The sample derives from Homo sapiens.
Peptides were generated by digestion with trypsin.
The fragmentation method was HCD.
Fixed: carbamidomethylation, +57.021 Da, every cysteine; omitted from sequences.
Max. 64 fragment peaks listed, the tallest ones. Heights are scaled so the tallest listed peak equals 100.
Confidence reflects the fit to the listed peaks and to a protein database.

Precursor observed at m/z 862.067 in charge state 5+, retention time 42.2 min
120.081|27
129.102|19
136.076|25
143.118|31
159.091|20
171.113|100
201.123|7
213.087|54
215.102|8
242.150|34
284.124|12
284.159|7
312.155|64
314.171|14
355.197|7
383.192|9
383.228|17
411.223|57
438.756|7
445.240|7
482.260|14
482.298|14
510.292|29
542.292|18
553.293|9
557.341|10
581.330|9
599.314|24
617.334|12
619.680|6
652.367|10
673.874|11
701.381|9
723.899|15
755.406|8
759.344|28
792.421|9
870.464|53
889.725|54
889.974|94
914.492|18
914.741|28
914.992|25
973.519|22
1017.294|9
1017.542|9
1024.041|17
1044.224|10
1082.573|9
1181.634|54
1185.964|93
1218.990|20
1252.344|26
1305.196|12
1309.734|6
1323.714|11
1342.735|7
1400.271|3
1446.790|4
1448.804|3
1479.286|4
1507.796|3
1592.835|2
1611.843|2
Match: VAAPDVVVPTLDTVRHEALLYTWLAEHKPLVLCGPPGSGK
Probability correct: 90%
Modifications: only the fixed ones | Chemical formula: C197H313N51O55S | Monoisotopic mass: 4305.2984 Da | Share of listed intensity explained: 55% | Backbone bonds with an ion: 14 of 39 | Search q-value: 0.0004 | Source protein: Cytoplasmic dynein 1 heavy chain 1 (DYNC1H1, Q14204) | Location: 2562-2601 | Observed mass: 4305.299 Da | Order not fixed by the main ion series: V1-A2, P4-V6, P9-Y21, W23-E26, P29-L32, P36-K40
Assigned peaks:
120.081|27 [n/a]
129.102|19 [y1-H2O]
136.076|25 [imm Y]
143.118|31 [a2]
159.091|20 [imm W]
171.113|100 [b2]
201.123|7 [n/a]
213.087|54 [n/a]
215.102|8 [n/a]
242.150|34 [b3]
284.124|12 [internal APD]
284.159|7 [n/a]
312.155|64 [internal PDV]
314.171|14 [internal DVV]
355.197|7 [n/a]
383.192|9 [internal APDV]
383.228|17 [n/a]
411.223|57 [internal PDVV]
438.756|7 [n/a]
445.240|7 [y5]
482.260|14 [n/a]
482.298|14 [n/a]
510.292|29 [internal PDVVV]
542.292|18 [y6]
553.293|9 [b6]
557.341|10 [n/a]
581.330|9 [n/a]
599.314|24 [y7]
617.334|12 [n/a]
619.680|6 [n/a]
652.367|10 [b7]
673.874|11 [n/a]
701.381|9 [n/a]
723.899|15 [y14 2+]
755.406|8 [n/a]
759.344|28 [y8]
792.421|9 [n/a]
870.464|53 [n/a]
889.725|54 [n/a]
889.974|94 [n/a]
914.492|18 [n/a]
914.741|28 [n/a]
914.992|25 [n/a]
973.519|22 [y18 2+]
1017.294|9 [n/a]
1017.542|9 [n/a]
1024.041|17 [y19 2+]
1044.224|10 [n/a]
1082.573|9 [n/a]
1181.634|54 [y12]
1185.964|93 [y32 3+]
1218.990|20 [y33 3+]
1252.344|26 [n/a]
1305.196|12 [n/a]
1309.734|6 [y13]
1323.714|11 [n/a]
1342.735|7 [n/a]
1400.271|3 [n/a]
1446.790|4 [y14]
1448.804|3 [n/a]
1479.286|4 [n/a]
1507.796|3 [n/a]
1592.835|2 [n/a]
1611.843|2 [n/a]